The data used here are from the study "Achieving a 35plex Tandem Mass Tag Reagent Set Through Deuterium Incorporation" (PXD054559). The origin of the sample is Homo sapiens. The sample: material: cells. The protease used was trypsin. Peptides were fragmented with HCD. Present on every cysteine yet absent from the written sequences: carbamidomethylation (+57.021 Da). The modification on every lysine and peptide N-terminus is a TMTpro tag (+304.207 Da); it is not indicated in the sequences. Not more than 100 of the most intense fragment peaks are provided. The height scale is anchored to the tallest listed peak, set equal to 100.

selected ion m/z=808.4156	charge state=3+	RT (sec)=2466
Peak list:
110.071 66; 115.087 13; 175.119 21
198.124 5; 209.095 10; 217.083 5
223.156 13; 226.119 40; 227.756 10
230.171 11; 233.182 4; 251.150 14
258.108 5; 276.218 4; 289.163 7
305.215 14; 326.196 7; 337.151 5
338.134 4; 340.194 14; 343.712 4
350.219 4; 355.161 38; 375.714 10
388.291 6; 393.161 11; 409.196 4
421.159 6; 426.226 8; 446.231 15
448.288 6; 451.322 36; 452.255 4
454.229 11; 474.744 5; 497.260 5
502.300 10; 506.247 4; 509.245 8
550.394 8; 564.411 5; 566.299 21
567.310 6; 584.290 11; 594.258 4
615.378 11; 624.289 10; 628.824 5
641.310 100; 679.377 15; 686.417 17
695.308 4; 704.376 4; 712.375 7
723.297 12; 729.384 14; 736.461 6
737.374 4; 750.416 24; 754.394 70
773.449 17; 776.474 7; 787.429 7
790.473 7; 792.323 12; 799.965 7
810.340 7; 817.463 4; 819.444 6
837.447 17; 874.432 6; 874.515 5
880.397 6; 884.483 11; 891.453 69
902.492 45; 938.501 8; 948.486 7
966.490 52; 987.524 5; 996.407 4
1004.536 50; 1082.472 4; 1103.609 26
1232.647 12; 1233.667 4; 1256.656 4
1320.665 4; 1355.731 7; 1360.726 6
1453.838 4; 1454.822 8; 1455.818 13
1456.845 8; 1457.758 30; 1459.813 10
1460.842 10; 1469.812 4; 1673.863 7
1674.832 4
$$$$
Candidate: M[Oxidation]NLASEPQEVLHIGSAHNR 0.90
Modifications: oxidation on M1
Calculated mass: 2422.2348 Da
Cleavages seen: 18 of 18
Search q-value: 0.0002
Source protein: PDZ and LIM domain protein 1 (PDLIM1, O00151)
Residues: 104-122
Taxon: Homo sapiens
Observed mass: 2422.225 Da
Stretches of unproven order: none
Fragment annotation: 110.071 [immonium H] | 175.119 [y1] | 198.124 [int. PQ-28] | 217.083 [int. SE] | 223.156 [int. LH-28] | 226.119 [int. PQ] | 251.150 [int. LH] | 258.108 [int. QE] | 289.163 [y2] | 305.215 [whole tag] | 337.151 [int. EPQ-18] | 350.219 [int. VLH] | 355.161 [int. EPQ] | 409.196 [y3-17] | 426.226 [y3] | 446.231 [y8^2+] | 452.255 [b1] | 454.229 [int. PQEV] | 497.260 [y4] | 566.299 [b2] | 567.310 [int. PQEVL] | 584.290 [y5] | 615.378 [b3-64] | 624.289 [y6-17] | 641.310 [y6] | 679.377 [b3] | 686.417 [b4-64] | 704.376 [int. PQEVLH] | 729.384 [y13^2+] | 737.374 [y7-17] | 750.416 [b4] | 754.394 [y7] | 773.449 [b5-64] | 819.444 [b5-18] | 837.447 [b5] | 874.432 [y8-17] | 891.453 [y8] | 902.492 [b6-64] | 938.501 [a6] | 948.486 [b6-18] | 966.490 [b6] | 987.524 [y9-17] | 1004.536 [y9] | 1103.609 [y10] | 1232.647 [y11] | 1320.665 [b9] | 1360.726 [y12] | 1457.758 [y13] | 1673.863 [y15]